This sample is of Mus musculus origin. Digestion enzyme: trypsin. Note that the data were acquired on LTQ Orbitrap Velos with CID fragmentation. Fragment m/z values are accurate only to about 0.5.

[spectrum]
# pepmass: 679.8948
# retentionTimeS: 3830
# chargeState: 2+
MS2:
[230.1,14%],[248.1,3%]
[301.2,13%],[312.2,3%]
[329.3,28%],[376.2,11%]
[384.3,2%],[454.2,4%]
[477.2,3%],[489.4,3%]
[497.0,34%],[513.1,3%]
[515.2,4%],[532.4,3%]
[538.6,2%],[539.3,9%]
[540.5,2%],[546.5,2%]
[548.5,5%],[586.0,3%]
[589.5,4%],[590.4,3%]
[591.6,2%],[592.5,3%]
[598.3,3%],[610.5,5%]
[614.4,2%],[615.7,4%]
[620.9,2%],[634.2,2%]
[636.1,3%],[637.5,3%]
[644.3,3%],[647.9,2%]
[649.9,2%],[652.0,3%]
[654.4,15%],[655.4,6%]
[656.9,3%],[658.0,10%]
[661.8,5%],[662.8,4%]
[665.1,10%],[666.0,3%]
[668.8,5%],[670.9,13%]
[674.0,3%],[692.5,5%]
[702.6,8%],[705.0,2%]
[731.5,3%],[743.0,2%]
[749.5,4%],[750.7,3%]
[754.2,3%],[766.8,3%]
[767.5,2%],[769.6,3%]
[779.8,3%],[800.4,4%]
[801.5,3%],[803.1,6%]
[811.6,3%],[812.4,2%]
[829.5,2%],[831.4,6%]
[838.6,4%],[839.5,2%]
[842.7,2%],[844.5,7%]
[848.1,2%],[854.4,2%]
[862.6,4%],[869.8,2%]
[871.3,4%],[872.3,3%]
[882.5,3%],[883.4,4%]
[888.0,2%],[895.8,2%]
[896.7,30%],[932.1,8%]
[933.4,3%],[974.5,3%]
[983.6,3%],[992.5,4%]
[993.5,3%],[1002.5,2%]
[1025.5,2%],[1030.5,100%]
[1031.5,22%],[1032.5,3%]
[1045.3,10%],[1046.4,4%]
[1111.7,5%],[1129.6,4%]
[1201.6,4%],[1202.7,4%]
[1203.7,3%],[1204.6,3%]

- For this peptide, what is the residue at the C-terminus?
  It is arginine (R).

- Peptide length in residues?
  A total of 10 residues.

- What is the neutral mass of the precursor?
  That works out to 1357.775 Da: (m/z − 1.00728) × 2.

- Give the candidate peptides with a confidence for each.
  (tmt)-VPALAYWPGR
Est. probability: 98%

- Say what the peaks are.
  y4 = 515.2, y8 = 933.4, y9 = 1030.5, b4 = 610.5, b6 = 844.5, a1 = 301.2, b1 or y3 = 329.3, b3 or y4-H2O = 497.0, p-H2O++ = 670.9, y9 isotope = 1031.5